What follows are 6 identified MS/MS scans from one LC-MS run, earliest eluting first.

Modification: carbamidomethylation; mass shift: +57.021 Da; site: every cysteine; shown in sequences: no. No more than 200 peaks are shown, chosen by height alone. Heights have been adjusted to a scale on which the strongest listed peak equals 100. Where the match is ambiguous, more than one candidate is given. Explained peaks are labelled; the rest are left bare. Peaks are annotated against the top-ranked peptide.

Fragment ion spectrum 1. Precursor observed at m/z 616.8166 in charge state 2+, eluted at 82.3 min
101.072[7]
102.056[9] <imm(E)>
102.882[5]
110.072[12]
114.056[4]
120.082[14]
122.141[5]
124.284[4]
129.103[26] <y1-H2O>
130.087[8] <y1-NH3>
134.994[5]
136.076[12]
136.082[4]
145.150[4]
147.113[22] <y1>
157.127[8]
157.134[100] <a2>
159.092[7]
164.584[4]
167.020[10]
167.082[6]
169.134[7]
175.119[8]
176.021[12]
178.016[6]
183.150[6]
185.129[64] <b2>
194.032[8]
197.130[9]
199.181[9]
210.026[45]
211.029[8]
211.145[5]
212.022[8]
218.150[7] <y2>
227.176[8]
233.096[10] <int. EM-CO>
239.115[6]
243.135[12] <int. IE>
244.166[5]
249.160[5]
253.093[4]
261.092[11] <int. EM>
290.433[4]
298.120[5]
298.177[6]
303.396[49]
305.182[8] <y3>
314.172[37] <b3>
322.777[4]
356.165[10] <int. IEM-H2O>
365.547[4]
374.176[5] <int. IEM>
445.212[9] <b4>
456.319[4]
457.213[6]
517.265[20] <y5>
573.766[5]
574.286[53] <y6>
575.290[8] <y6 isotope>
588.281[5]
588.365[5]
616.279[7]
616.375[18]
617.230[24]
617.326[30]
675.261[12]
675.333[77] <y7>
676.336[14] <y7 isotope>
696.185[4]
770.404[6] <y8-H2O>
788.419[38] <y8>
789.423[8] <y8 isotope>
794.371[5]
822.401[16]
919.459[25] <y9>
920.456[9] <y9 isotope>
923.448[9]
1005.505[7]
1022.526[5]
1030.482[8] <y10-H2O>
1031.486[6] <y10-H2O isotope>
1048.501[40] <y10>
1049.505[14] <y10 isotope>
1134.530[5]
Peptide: AIEMLTGPDSAK 99%
Intensity explained: 57% | Protein's organism: Drosophila melanogaster | Order not shown by the fragments: A1-I2, P8-D9

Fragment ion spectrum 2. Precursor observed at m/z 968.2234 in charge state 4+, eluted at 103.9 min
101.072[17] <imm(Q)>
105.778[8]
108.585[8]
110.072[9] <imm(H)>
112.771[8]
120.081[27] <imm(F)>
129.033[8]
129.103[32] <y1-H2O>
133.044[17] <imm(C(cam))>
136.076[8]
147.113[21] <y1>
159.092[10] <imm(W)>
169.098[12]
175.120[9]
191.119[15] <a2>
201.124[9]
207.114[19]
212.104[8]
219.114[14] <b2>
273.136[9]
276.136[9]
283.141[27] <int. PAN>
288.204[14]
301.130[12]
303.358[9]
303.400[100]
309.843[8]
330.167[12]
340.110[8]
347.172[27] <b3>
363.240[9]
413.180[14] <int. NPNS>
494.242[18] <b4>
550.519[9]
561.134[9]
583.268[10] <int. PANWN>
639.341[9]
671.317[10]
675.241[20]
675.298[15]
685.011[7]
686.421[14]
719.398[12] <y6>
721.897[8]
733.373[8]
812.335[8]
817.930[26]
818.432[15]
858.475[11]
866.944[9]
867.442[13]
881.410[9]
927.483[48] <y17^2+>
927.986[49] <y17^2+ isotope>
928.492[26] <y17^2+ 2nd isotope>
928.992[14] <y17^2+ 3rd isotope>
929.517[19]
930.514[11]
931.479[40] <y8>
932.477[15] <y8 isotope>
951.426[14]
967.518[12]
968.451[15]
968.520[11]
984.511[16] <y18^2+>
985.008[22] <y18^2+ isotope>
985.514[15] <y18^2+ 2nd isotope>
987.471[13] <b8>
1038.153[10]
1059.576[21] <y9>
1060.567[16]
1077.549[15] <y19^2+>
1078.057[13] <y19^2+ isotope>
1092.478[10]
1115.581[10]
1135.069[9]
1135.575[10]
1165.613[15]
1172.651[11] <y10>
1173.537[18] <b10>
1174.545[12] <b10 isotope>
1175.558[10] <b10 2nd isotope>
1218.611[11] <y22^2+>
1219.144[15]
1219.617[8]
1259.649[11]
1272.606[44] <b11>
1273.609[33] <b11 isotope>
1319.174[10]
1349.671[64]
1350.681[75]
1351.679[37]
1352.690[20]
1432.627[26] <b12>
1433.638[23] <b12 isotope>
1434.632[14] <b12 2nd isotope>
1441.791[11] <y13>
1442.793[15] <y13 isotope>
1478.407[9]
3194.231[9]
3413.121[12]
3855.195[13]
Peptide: AFQFVEQHGEVCPANWNPNSNPATIKPDVEESKK selected as M+2 85%
Intensity explained: 46% | Protein's organism: Drosophila melanogaster | Order not shown by the fragments: A1-F2, V5-H8, G9-E10, P13-N15, P18-N21, P22-T24, P27-D28, V29-K33

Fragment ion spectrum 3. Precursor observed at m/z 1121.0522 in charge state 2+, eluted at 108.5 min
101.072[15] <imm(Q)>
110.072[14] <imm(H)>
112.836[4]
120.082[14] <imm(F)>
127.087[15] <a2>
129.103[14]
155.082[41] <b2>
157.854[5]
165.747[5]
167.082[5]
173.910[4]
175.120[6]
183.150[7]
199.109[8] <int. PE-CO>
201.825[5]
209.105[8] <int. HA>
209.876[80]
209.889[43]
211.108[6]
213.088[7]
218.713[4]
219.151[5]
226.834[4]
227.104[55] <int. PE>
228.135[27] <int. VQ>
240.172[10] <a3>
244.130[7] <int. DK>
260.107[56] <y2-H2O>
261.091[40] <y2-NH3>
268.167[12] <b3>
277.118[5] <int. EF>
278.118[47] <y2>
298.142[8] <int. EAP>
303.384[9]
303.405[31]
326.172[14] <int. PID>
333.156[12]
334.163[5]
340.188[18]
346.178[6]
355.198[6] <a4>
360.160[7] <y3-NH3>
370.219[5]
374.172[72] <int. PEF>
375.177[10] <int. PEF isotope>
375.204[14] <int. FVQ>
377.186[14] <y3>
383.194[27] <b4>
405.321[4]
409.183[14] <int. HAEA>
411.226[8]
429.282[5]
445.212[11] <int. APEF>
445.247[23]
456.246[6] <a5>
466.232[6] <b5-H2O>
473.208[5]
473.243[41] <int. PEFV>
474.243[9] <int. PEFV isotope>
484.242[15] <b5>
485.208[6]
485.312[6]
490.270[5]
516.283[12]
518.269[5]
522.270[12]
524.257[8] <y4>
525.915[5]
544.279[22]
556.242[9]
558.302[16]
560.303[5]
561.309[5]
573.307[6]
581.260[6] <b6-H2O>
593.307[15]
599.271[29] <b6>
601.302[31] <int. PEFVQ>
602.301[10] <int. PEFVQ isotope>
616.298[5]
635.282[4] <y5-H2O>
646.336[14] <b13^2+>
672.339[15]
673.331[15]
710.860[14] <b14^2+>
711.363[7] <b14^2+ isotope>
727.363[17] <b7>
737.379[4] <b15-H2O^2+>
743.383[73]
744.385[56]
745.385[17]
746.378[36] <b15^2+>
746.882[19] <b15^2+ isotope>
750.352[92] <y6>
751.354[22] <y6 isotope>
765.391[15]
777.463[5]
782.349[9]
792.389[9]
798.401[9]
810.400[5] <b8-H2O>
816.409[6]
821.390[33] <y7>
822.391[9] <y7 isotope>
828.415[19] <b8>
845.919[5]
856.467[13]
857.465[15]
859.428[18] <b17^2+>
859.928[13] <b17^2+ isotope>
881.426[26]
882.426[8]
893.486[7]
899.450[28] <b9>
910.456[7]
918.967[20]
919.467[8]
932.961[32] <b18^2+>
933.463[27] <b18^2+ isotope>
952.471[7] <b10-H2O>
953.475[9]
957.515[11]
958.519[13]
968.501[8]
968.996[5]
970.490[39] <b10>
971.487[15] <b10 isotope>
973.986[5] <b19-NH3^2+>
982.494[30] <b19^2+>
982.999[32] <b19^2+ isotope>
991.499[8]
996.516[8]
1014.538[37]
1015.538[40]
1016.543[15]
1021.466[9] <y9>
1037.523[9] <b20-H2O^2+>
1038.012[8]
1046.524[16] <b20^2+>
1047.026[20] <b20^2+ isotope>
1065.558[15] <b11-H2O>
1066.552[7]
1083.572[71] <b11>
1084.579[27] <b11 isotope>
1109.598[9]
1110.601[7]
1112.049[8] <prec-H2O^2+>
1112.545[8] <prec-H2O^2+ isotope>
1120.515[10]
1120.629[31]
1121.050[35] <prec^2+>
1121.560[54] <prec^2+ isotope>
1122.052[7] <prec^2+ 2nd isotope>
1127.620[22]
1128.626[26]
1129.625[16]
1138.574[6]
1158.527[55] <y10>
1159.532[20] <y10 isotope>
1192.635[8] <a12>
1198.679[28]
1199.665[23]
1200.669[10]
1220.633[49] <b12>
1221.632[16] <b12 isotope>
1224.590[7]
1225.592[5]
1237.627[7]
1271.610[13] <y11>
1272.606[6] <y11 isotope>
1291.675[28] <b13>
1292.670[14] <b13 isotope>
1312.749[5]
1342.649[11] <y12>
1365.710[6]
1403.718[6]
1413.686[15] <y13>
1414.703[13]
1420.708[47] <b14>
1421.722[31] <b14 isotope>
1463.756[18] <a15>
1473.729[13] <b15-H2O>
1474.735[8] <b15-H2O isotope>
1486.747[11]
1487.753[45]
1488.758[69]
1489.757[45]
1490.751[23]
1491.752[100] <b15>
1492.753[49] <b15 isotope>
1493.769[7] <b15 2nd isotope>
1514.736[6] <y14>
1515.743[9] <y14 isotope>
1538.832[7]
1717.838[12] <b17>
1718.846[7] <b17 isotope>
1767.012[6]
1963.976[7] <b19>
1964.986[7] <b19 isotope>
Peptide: GPIDTDKTAAIHAEAPEFVQM 99%
Intensity explained: 60% | Protein's organism: Drosophila melanogaster | Order not shown by the fragments: G1-P2, P16-E17

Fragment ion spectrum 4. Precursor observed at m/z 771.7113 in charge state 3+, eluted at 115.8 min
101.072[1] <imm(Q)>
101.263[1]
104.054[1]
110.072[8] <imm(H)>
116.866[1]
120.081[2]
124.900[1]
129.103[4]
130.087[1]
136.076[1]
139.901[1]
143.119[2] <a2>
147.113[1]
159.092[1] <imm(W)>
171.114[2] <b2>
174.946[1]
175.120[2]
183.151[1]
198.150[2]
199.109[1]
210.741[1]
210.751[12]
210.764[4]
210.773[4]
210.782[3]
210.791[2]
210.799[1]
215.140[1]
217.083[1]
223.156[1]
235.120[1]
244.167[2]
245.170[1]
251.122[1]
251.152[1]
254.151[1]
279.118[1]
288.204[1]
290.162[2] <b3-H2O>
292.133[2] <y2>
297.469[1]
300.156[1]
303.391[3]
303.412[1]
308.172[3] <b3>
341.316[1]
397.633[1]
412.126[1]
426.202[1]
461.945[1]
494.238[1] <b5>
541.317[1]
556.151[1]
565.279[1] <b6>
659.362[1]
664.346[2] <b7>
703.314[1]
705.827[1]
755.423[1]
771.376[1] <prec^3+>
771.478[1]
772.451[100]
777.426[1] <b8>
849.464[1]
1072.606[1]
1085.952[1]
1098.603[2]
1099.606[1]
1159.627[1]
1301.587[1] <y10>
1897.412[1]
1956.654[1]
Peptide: GIHADAVIPHWCVLHEGQCL selected as M+1 90%
Intensity explained: 13% | Protein's organism: Drosophila melanogaster | Order not shown by the fragments: G1-I2, A4-D5, P9-H10, W11-Q18, C19-L20

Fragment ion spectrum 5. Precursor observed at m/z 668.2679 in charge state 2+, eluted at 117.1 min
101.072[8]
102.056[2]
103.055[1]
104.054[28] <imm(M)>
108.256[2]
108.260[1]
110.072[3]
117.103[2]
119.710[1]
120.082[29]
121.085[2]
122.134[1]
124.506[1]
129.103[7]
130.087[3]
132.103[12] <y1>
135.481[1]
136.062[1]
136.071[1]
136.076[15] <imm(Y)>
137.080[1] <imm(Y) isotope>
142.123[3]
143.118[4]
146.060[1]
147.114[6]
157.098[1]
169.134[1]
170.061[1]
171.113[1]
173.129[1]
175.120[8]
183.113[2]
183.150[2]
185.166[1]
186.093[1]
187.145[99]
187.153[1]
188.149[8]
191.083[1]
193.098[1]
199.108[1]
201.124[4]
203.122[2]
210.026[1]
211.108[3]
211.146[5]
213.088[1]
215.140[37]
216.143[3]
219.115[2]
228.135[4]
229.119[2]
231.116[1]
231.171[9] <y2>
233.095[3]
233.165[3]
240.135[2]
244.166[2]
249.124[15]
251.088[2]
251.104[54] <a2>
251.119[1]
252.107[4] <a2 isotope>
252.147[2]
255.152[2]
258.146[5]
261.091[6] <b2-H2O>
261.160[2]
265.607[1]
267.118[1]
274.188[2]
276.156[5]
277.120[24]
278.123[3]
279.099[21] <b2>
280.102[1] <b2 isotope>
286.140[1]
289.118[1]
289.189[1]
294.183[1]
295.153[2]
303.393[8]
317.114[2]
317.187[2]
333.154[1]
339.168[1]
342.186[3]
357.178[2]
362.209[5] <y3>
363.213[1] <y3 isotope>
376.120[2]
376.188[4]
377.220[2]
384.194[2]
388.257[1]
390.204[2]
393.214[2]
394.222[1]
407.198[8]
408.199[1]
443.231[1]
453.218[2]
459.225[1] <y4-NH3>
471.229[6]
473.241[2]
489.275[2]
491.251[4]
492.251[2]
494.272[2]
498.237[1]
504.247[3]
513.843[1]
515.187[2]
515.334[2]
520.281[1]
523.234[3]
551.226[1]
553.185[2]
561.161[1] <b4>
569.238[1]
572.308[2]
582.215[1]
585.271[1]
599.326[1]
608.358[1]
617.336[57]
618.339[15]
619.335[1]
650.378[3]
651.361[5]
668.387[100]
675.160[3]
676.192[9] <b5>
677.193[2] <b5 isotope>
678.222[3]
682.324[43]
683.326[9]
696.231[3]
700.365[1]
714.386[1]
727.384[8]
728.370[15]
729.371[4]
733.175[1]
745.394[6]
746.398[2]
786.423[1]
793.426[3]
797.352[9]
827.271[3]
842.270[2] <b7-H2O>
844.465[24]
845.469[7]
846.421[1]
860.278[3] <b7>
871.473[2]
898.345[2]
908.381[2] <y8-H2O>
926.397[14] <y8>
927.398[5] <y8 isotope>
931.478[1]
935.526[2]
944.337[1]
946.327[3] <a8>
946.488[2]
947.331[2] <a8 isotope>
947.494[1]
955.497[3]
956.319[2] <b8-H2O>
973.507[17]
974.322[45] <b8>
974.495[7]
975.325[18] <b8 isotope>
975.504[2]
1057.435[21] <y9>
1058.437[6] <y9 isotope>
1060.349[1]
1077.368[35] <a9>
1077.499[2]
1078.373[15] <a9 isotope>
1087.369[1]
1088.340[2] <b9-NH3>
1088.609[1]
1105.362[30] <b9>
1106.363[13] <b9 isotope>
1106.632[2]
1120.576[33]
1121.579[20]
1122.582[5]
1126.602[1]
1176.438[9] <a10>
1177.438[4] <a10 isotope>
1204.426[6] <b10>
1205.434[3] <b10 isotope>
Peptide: DYMEDPSNMVL and a sodium ion in place of a proton (+21.982 Da), position not fixed by the fragments 90%

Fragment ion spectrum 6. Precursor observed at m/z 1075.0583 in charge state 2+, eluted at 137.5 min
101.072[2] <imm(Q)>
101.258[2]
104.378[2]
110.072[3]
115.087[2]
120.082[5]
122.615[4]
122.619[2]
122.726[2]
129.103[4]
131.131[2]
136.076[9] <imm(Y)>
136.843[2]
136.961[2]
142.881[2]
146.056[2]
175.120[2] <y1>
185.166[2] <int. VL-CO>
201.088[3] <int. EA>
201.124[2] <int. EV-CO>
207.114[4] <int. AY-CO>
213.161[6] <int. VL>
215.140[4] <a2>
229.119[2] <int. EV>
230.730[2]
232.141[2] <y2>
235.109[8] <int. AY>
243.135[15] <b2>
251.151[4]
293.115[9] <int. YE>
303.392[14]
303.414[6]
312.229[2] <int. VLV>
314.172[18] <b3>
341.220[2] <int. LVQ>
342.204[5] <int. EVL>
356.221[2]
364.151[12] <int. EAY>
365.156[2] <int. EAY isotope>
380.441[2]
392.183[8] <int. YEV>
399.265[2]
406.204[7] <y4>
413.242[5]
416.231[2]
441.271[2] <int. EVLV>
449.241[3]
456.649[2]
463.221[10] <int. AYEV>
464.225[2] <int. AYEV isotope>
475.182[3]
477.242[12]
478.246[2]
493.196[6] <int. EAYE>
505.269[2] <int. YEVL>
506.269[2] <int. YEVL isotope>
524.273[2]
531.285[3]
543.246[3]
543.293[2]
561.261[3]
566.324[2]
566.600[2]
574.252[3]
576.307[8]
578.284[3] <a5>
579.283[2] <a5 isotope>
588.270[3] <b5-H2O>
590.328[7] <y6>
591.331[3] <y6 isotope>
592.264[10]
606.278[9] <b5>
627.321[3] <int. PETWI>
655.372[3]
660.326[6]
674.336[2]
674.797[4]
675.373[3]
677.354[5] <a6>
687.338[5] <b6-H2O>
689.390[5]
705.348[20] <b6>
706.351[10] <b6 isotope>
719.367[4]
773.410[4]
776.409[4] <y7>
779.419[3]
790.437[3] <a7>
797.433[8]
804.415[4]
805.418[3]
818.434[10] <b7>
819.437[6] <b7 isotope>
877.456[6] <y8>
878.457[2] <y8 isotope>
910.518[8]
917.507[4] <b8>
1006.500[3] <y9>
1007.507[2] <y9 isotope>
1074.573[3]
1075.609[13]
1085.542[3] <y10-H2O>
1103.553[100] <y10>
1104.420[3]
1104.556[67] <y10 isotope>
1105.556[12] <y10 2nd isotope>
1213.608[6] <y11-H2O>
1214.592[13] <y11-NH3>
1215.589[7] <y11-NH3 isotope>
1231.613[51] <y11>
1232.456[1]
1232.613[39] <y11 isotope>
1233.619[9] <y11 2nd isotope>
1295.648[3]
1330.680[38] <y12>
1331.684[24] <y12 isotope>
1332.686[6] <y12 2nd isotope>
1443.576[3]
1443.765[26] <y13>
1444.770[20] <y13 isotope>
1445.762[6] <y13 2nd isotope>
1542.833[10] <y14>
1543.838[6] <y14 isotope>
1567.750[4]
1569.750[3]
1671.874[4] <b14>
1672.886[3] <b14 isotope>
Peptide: LEAYEVLVQPETWIASSGR selected as M+1 99%
Intensity explained: 76% | Protein's organism: Drosophila melanogaster | Order not shown by the fragments: L1-E2, Y4-E5

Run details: Species: Drosophila melanogaster. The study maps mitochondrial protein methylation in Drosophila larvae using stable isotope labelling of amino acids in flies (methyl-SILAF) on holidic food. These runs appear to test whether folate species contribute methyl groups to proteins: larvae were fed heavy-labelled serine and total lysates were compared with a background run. The sample was digested using trypsin. These are HCD spectra.